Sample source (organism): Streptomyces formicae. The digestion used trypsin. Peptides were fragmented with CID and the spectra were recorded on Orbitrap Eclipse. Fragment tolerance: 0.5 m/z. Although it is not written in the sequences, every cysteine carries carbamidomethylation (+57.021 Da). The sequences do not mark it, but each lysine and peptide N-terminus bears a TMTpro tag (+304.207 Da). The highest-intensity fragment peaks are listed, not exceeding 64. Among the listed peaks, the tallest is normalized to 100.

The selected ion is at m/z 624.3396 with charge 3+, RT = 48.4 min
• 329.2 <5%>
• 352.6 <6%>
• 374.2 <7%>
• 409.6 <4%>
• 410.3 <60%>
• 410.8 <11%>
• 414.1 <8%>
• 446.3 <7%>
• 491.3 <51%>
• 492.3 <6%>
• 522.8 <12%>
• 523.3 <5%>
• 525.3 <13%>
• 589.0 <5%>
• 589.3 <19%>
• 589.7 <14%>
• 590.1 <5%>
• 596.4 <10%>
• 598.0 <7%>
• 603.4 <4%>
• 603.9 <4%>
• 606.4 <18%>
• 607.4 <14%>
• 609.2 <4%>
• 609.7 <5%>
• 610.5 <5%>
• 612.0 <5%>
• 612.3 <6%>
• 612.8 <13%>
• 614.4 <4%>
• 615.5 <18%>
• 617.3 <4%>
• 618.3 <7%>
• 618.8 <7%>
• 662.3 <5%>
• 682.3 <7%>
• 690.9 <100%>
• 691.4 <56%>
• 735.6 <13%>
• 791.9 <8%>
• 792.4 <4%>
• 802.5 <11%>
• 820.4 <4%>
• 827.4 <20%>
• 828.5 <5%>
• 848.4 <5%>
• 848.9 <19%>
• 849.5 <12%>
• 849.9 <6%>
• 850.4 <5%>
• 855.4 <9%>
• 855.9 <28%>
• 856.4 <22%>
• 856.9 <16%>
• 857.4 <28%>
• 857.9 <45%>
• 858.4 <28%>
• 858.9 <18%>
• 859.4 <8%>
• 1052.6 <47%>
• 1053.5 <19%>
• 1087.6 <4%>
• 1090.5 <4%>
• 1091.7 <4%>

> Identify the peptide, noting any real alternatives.
ADGRDPQPLGSAINR, 0.99

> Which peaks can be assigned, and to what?
| m/z | ion |
|---|---|
| 690.9 | y13^2+ |
| 410.3 | b5^2+ |
| 491.3 | b2 |
| 1052.6 | y10 |
| 827.4 | y8 |
| 848.9 | b14^2+ |
| 1053.5 | y10 isotope |
| 735.6 | b12^2+ |
| 522.8 | b7^2+ |
| 802.5 | b5-NH3 |
| 791.9 | b13^2+ |
| 492.3 | b2 isotope |
| 828.5 | y8 isotope |
| 617.3 | y6 |

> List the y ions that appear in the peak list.
y6, y8, y10 and y13.

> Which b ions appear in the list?
b2, b5, b7, b12, b13 and b14.

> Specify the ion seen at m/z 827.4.
The peak at m/z 827.4 is the ion y8, which here means the last 8 residues (PLGSAINR), charge 1+.

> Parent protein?
UPF0232 protein KY5_4066 (KY5_4066, A0A291QC81), residues 69 to 83.